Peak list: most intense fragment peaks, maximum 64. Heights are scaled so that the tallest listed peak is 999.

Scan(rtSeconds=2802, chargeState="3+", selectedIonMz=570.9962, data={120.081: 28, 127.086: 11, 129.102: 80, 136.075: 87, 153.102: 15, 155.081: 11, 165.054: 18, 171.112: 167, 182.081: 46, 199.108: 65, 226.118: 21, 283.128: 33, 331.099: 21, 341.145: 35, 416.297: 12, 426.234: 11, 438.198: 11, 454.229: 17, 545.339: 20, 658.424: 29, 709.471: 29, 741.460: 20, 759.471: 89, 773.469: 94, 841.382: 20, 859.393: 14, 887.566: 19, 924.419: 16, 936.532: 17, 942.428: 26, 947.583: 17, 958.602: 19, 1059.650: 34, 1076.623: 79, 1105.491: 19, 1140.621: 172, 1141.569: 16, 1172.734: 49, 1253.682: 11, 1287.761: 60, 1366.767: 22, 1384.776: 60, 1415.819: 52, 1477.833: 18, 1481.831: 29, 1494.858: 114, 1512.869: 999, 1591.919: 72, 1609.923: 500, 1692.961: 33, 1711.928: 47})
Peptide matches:
#1 TPPQDITAKTLERIK (0.99)
Modified residues: none; Calculated mass: 1709.9676 Da; Precursor error: -0.5 ppm; Bonds covered: 12 of 14; Residues whose order the peaks leave open: R13-K15
Ion assignments: y3 (416.30); y4 (545.34); y5 (658.42); y6 (759.47); y7 (887.57); y8 (958.60); y9 (1059.65); y10 (1172.73); y11 (1287.76); y12 (1415.82); y13 (1512.87); y14 (1609.92); b2 (199.11); y1-H2O (129.10); y6-H2O (741.46); y13-H2O (1494.86); y14-H2O (1591.92); a2 (171.11); internal-PQ (226.12); internal-PQD (341.15); internal-PPQD (438.20); internal-PQDI (454.23)

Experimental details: Species listed for the study: Homo sapiens and Human immunodeficiency virus 1. Conditions of this sample: strain: CD4.221-C*12:02; material: B lymphoblastoid cells; treatment: HIV-1 NL4-3 infection; genotype: virus wild type; time: 3 days post infection; extract: HLA class I peptides (W6/32 immunoprecipitation); fraction: odd fraction pool. The experiment did not involve protease digestion of the sample. The data come from Q Exactive HF.